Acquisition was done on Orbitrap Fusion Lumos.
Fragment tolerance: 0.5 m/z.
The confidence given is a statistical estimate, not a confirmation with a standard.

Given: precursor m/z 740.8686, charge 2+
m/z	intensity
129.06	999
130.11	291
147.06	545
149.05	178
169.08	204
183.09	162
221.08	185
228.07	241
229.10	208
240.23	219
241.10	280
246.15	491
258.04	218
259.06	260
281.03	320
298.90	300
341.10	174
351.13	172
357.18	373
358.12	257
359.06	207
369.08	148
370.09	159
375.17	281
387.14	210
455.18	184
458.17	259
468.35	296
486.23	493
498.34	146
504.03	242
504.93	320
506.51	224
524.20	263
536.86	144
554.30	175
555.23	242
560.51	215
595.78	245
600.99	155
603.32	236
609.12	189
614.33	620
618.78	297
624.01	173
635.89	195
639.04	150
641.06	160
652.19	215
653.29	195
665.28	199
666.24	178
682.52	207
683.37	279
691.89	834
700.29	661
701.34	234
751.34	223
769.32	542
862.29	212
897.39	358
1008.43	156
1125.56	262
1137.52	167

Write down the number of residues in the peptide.
It has 12 residues.

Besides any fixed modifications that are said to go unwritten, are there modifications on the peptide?
Yes, it is modified: phosphorylation on S6.

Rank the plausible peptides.
KEEVKS[Phospho]PVEEVK
Probability correct: 0.99

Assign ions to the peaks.
y1 (147.06), y2 (246.15), y3 (375.17), y5 (603.32), y6 (700.29), y8++ (498.34), b2 (258.04), b3 (387.14), b4 (486.23), b5 (614.33), y1-H2O (129.06), y2-H2O (228.07), y3-H2O (357.18), y7-H3PO4 (769.32), y8-H3PO4 (897.39), y10-H3PO4 (1125.56), b2-NH3 (241.10), b3-H2O (369.08), b3-NH3 (370.09), b9-H3PO4 (1008.43), b9-H3PO4++ (504.93), b10-H3PO4 (1137.52), a4 (458.17), b6-H3PO4 or y6-NH3 (683.37), prec-H3PO4++ (691.89), y6 M+1 (701.34)

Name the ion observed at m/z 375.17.
m/z 375.17 = y3; the last 3 residues (EVK), charge 1+.

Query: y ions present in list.
y1, y2, y3, y5, y6 and y8.

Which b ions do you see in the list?
b2, b3, b4 and b5.

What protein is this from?
Neurofilament heavy polypeptide (Nefh, P16884), residues 875 to 886.